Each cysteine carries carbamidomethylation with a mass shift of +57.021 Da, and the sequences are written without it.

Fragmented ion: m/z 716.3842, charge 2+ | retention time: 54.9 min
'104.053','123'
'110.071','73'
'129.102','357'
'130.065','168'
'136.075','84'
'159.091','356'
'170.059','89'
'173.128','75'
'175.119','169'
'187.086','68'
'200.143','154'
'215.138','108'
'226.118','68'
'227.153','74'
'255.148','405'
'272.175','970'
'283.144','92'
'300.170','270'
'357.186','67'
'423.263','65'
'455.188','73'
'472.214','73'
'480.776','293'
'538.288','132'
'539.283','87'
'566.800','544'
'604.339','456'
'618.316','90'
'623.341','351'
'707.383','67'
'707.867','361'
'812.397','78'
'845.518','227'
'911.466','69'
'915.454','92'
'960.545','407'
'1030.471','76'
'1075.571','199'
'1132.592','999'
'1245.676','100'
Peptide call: WLGN[Deamidated]DKISQLTR
Est. probability: 0.99
Could also be: none in contention
Mods: deamidation on N4
Monoisotopic mass: 1430.7518 Da
Mass error: +1.4 ppm
Explained intensity: 73%
Backbone bonds with an ion: 8 of 11
Source protein: Fibrinogen beta chain (FGB, P02675)
Position in protein: 323-334
Taxon: Homo sapiens
Neutral mass: 1430.754 Da
Order taken from the database: K6-I7, Q9-T11
Fragment ions: 175.119 (y1+) | 604.339 (y5+) | 845.518 (y7+) | 423.263 (y7++) | 960.545 (y8+) | 480.776 (y8++) | 1075.571 (y9+) | 538.288 (y9++) | 1132.592 (y10+) | 566.800 (y10++) | 1245.676 (y11+) | 623.341 (y11++) | 300.170 (b2+) | 472.214 (b4+) | 915.454 (b8+) | 455.188 (b4-NH3+) | 272.175 (a2+) | 707.867 (precursor-NH3++) | 215.138 (internal LT) | 159.091 (imm W)

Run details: Species sampled: Homo sapiens. Conditions of this sample: material: ejaculated spermatozoa. Note that fragmentation was by HCD.